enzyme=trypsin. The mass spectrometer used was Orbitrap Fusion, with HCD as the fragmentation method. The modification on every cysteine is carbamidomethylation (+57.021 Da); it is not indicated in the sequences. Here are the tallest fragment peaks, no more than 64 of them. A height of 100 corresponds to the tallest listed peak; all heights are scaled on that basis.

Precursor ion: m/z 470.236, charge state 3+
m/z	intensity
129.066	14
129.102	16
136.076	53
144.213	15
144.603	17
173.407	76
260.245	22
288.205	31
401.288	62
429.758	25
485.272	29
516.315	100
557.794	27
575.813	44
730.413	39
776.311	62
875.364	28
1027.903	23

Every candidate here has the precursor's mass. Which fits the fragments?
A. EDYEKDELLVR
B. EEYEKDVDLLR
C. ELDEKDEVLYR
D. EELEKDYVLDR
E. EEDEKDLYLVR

Which one? B, EEYEKDVDLLR.

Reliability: 99%
Explained peaks: {"288.205": "y2", "144.603": "y2++", "401.288": "y3", "516.315": "y4", "730.413": "y6", "429.758": "y7++", "575.813": "y9++", "485.272": "y8-H2O++", "776.311": "b6-H2O", "136.076": "Imm-Y"}